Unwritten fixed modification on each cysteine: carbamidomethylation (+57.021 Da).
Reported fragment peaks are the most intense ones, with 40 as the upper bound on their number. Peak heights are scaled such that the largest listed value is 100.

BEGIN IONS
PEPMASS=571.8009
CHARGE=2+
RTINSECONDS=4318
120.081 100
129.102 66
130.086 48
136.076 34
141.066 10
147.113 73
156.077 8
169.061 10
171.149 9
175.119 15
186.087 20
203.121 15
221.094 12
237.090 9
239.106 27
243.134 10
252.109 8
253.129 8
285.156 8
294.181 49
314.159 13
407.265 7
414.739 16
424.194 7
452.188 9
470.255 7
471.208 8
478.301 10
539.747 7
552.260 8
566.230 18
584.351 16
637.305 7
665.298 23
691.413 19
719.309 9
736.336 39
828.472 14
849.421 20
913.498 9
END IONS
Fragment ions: {"y1 +K": 147.11, "y2 +F": 294.18, "y3 +L": 407.27, "y4 +A": 478.30, "y6 +NV": 691.41, "y7 +H": 828.47, "y7^2": 414.74, "b2 +AN": 186.09, "b4 +EH": 452.19, "b5 +N": 566.23, "b6 +V": 665.30, "b7 +A": 736.34, "b8 +L": 849.42, "y1-18": 129.10, "y1-17": 130.09, "y8-18^2": 470.26, "b2-17": 169.06, "b7-17": 719.31, "a4": 424.19, "a6": 637.31, "int(HN)": 252.11, "int(NVA)": 285.16, "F immonium": 120.08}
Proposed peptide: ANEHNVALFK (99%)
Chemical formula: C51H79N15O15
Calculated monoisotopic mass: 1141.5880 Da
Mass error: -0.7 ppm
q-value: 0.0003
Protein: Importin-5 (IPO5, O00410)
Protein positions: 203-212
Taxon: Homo sapiens
Measured neutral mass: 1141.587 Da
Residues whose order the peaks leave open: A1-N2

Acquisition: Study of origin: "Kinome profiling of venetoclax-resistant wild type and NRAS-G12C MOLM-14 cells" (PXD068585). This sample is of Homo sapiens origin. Sample conditions: strain: MOLM-14; material: cells; genotype: NRAS G12C; extract: multiplexed kinase inhibitor bead enrichment. Digestion: trypsin. Data were collected with HCD fragmentation on Q Exactive HF.